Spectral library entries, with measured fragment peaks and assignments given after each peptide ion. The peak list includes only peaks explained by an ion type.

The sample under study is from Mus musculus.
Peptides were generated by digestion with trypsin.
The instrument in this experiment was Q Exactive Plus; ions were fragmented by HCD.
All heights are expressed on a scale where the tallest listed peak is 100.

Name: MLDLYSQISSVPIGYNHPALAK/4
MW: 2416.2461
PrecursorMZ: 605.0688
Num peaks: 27
201.123 27 y2-17
217.137 35 a2
218.151 13 y2
245.131 14 b2
268.165 11 internal PIG
282.181 9 internal PAL
331.237 9 y3
360.158 42 b3
392.181 16 internal DLY
394.221 9 y11^3
445.251 10 a4
473.243 18 b4
485.758 26 y9^2
499.324 44 y5
542.305 15 y10^2
582.319 10 y11-17^2
590.827 100 y11^2
636.384 9 y6
682.331 23 internal PIGYNH
750.427 15 y7
833.386 13 b7-18
851.395 22 b7
913.492 11 y8
964.491 11 b8
970.508 83 y9
1083.586 21 y10
1180.646 58 y11
Reliability: 0.99